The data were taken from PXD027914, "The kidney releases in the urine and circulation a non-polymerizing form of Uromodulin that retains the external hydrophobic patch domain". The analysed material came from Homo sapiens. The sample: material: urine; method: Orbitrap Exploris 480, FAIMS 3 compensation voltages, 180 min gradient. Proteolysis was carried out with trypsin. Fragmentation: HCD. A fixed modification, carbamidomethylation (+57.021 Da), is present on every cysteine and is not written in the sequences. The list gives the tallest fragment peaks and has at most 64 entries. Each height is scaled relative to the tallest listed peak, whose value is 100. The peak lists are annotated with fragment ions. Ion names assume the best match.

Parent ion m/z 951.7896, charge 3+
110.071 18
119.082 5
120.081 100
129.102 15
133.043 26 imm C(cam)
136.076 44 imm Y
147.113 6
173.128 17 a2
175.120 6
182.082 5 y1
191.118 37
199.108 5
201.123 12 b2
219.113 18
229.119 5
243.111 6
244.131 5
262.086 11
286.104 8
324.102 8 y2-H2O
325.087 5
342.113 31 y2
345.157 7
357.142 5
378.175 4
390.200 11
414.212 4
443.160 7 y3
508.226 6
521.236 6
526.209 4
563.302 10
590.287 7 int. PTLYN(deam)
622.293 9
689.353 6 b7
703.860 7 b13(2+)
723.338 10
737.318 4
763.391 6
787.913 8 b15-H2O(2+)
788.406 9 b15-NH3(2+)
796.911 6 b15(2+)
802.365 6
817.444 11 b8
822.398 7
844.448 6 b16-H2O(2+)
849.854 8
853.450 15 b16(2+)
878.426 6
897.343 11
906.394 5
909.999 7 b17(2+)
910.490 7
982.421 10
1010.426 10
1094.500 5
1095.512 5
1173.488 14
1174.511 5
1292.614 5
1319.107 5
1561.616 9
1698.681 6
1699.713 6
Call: TVDKSTGKPTLYN(deam)VSLIMSDTASTCY (85%)
Elemental formula: C122H197N29O45S2; Monoisotopic mass: 2852.3460 Da; Error: +0.3 ppm; Matched intensity: 33%; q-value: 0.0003; Measured neutral mass: 2852.347 Da